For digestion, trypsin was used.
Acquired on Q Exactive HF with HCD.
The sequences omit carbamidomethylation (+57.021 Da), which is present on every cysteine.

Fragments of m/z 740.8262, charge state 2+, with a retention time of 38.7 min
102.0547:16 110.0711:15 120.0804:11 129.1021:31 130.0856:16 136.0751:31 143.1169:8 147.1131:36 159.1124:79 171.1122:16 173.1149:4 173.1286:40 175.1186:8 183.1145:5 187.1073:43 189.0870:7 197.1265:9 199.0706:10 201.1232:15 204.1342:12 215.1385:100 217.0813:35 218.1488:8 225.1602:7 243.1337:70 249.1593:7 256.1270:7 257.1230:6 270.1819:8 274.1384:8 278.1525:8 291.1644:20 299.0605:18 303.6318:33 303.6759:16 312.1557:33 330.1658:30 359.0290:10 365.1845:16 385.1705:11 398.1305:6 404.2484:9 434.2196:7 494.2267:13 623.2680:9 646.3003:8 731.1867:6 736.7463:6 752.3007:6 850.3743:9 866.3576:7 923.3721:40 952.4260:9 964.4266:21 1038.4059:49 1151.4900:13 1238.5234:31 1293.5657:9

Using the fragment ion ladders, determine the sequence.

Precursor m/z 740.8262, charge 2+, neutral mass 1479.638 Da.

Here is the y series, read from the C-terminus and starting from water plus a proton (19.018):
y1 147.1131: +128.0953 = K
y2 278.1525: +131.0394 = M
y3 365.1845: +87.0320 = S
y4 494.2267: +129.0422 = E
y5 623.2680: +129.0413 = E
y6 752.3007: +129.0327 = E
y7 866.3576: +114.0569 = N
y8 923.3721: +57.0145 = G
y9 1038.4059: +115.0338 = D
y10 1151.4900: +113.0841 = L/I
y11 1238.5234: +87.0334 = S
Subtract the last y ion from the whole peptide (MH+): 242.12 = a gap, perhaps E + L/I, or K + N

b series (read from the N-terminus; start 1.007, a proton):
b2 243.1337: +242.1264 = a gap, perhaps E + L/I, or K + N
b3 330.1658: +87.0321 = S

Partial sequence: [gap 242.1264]SLDGNEEESMK. Mass does not tell L from I, so L stands for either.

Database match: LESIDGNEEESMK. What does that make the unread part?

- LE: calculated 242.127, observed 242.1264
Peptide mass: 1479.640 Da (calculated).

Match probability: 0.99
Matched peaks:
| m/z | ion |
|---|---|
| 102.0547 | immonium E |
| 129.1021 | y1-H2O |
| 130.0856 | y1-NH3 |
| 147.1131 | y1 |
| 173.1286 | int(SI-CO) |
| 183.1145 | int(SI-H2O) |
| 189.0870 | int(ES-CO) |
| 199.0706 | int(ES-H2O) |
| 201.1232 | int(SI) |
| 215.1385 | a2 |
| 217.0813 | int(ES) |
| 243.1337 | b2 |
| 278.1525 | y2 |
| 312.1557 | b3-H2O |
| 330.1658 | b3 |
| 365.1845 | y3 |
| 494.2267 | y4 |
| 623.2680 | y5 |
| 752.3007 | y6 |
| 866.3576 | y7 |
| 923.3721 | y8 |
| 1038.4059 | y9 |
| 1151.4900 | y10 |
| 1238.5234 | y11 |